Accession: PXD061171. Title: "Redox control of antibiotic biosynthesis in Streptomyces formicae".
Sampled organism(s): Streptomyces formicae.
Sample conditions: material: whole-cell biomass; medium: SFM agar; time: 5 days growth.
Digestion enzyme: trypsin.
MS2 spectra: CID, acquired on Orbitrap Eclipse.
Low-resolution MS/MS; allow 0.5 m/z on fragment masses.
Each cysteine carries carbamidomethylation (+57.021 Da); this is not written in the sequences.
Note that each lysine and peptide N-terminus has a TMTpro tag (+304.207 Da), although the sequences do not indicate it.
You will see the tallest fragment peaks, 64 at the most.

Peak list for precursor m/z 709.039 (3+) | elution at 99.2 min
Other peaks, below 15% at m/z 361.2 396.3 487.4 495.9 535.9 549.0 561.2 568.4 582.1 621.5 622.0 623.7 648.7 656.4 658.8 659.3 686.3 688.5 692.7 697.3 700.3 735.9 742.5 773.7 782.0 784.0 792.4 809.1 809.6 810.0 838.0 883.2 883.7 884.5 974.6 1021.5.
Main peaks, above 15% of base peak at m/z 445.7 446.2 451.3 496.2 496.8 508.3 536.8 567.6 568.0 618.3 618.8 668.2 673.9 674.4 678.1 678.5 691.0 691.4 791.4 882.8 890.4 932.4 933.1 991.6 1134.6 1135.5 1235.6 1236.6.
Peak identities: y3 (361.2); y4 (508.3); b8-H2O++ (535.9); y9++ (568.0); y10++ (618.8); y5 (621.5); b4 (678.5); b5 (791.4); b5 isotope (792.4); b12++ (809.6); b13++ (883.2); b6 (890.4); b7 (991.6); y9 (1134.6); y9 isotope (1135.5); y10 (1235.6); y10 isotope (1236.6)
Best candidate: GVCGLVTPDDWLFVSR
Confidence: firm
Mods: only the fixed ones
Chemical formula: C90[13C]7H150N22[15N]2O27S
Calculated monoisotopic mass: 2124.0999 Da
Matched intensity: 39%
Cleavages seen: 7 of 15
Taxon: Streptomyces formicae
Observed mass: 2124.095 Da
Order not fixed by the main ion series: G1-G4, P8-W11, V14-R16